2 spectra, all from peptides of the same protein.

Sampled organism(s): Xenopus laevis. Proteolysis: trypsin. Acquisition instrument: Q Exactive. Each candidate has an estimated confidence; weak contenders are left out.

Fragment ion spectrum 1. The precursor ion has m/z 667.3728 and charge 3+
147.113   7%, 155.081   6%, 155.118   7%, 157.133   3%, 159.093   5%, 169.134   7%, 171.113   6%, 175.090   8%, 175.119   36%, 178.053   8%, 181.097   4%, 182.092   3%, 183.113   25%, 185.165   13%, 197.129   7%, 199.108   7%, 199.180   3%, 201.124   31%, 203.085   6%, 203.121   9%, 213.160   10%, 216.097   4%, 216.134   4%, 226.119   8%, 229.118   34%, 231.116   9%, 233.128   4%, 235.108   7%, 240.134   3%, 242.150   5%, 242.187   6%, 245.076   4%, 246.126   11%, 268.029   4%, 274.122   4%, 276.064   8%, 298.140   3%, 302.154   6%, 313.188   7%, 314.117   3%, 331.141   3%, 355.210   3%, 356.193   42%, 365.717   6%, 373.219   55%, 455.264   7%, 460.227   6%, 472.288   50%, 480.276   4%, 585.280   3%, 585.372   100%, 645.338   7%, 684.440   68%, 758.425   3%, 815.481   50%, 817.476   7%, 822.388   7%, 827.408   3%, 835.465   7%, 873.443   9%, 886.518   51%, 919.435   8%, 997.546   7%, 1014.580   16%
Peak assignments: 175.119: y1, 373.219: y3, 472.288: y4, 585.372: y5, 684.440: y6, 815.481: y7, 886.518: y8, 1014.580: y9, 229.118: b2, 873.443: b7, 355.210: y3-H2O, 356.193: y3-NH3, 455.264: y4-NH3, 997.546: y9-NH3, 201.124: a2, 169.134: VP-CO internal, 171.113: PT-CO internal, 175.090: AM-CO internal, 181.097: PT-H2O internal, 185.165: VI-CO internal, 197.129: VP internal, 199.108: PT internal, 203.085: AM internal, 203.121: MV-CO internal, 213.160: VI internal, 231.116: MV internal, 242.150: IQ internal, 242.187: LK internal, 246.126: C[Carbamidomethyl]I-CO internal, 274.122: C[Carbamidomethyl]I internal, 276.064: DC[Carbamidomethyl] internal, 302.154: AMV internal, 313.188: IQA internal, 331.141: QAM internal
Plausible peptides:
1. LDLKKDC[Carbamidomethyl]IQAMVIVPTR | almost certain

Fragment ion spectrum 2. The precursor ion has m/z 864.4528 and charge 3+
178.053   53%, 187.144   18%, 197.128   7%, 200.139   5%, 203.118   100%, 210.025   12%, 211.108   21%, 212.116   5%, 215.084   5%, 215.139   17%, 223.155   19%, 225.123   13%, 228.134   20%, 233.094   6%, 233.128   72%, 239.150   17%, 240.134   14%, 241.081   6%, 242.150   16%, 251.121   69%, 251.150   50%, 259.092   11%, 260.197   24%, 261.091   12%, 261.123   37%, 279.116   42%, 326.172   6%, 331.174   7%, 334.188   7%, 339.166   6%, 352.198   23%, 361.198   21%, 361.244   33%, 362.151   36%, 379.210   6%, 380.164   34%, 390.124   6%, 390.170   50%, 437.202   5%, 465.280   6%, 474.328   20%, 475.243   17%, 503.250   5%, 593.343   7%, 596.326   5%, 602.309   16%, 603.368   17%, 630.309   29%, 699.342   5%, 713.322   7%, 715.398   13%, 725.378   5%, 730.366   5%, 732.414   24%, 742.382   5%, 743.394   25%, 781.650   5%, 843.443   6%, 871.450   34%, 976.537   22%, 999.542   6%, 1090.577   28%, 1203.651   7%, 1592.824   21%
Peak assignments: 260.197: y2, 361.244: y3, 474.328: y4, 603.368: y5, 732.414: y6, 976.537: y8, 1090.577: y9, 1592.824: y13, 279.116: b2, 380.164: b3, 630.309: b5, 743.394: b6, 871.450: b7, 999.542: b8, 362.151: b3-H2O, 725.378: b6-H2O, 251.121: a2, 602.309: a5, 715.398: a6, 187.144: TL-CO internal, 197.128: TL-H2O internal, 200.139: IN-CO internal, 215.084: MT-H2O internal, 215.139: TL internal, 223.155: LH-CO internal, 228.134: IN internal, 233.094: MT internal, 233.128: PY-CO internal, 241.081: EE-H2O internal, 242.150: LQ internal, 251.150: LH internal, 259.092: EE internal, 261.091: ME internal, 261.123: PY internal, 334.188: TLH-H2O internal, 352.198: TLH internal, 379.210: HLQ internal, 465.280: TLHL internal, 503.250: PYEI internal
Plausible peptides:
1. FMTLHLQKPYEINLMEELTLK | highly likely

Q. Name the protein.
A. ATP-dependent RNA helicase ddx6 (ddx6, P54824).

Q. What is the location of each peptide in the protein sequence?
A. LDLKKDCIQAMVIVPTR (157-173), FMTLHLQKPYEINLMEELTLK (286-306).

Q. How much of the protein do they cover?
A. 38 of its 481 residues (8%).